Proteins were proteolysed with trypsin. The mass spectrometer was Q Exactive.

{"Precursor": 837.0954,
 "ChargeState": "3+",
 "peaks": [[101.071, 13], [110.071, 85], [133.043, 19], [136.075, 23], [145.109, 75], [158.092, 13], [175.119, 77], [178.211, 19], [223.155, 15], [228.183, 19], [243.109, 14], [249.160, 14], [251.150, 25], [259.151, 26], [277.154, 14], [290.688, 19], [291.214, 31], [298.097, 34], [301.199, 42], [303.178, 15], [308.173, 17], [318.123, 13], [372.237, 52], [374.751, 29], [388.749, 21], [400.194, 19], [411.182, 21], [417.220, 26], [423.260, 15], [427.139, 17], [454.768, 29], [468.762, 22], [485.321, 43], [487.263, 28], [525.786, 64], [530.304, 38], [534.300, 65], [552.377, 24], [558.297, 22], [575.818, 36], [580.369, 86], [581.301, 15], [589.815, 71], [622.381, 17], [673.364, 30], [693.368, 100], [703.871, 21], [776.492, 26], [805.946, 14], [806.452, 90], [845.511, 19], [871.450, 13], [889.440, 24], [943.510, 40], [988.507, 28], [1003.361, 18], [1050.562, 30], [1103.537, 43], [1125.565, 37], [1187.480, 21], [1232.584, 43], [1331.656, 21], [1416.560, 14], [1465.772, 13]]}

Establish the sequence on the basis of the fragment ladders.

For the precursor at m/z 837.0954 in charge state 3+, the neutral mass is 2508.264 Da.

y ladder as read from the C-terminus, with water plus a proton (19.018) as the base:
y1 175.119: +156.101 = R
y2 303.178: +128.059 = Q
y3 417.220: +114.042 = N
y4 530.304: +113.084 = L/I
y5 693.368: +163.064 = Y
y6 806.452: +113.084 = L/I
y7 943.510: +137.058 = H
y8 1103.537: +160.027 = C(+57.02)
y9 1232.584: +129.047 = E
y10 1331.656: +99.072 = V
End of the y ladder to MH+: 1177.62 = a gap, not read here

We read the b series from the N-terminus, starting from a proton (1.007):
b1 308.173: +307.166 = Y with the terminal +144.10
b2 580.369: +272.196 = K(+144.10)
b4 776.492: +196.123 = possibly P + V
b6 1050.562: +274.070 = possibly C(+57.02) + N

Between the cleavages of b 1050.562 and y 1331.656, by the precursor mass: 128.06 = Q

Partial sequence: (+144.10)-YK(+144.10)[gap 196.123][gap 274.070]QVEC(+57.02)HLYLNQR. Any L could be I.

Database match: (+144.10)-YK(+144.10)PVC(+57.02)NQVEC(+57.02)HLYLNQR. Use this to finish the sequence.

The gap of 196.123 is PV, calculated 196.121.
The gap of 274.070 is C(+57.02)N, calculated 274.074.
Whole peptide: calculated 2508.261 Da, measured 2508.264.

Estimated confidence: 99%
Labelled peaks: {"Q immonium": 101.071, "H immonium": 110.071, "C(cam) immonium": 133.043, "Y immonium": 136.075, "cleaved tag": 145.109, "y1-NH3": 158.092, "y1": 175.119, "internal HL-CO": 223.155, "internal NQ": 243.109, "internal LY-CO": 249.160, "internal HL": 251.150, "internal LY": 277.154, "b2++": 290.688, "internal C(+57.02)H": 298.097, "y2": 303.178, "b1": 308.173, "b4++": 388.749, "y3-NH3": 400.194, "internal C(+57.02)HL": 411.182, "y3": 417.220, "internal EC(+57.02)H": 427.139, "b5++": 468.762, "b6++": 525.786, "y4": 530.304, "a2": 552.377, "b2": 580.369, "b7-NH3++": 581.301, "b7++": 589.815, "y5": 693.368, "b9++": 703.871, "b4": 776.492, "y6": 806.452, "y7": 943.510, "b6": 1050.562, "y8": 1103.537, "y9": 1232.584, "y10": 1331.656}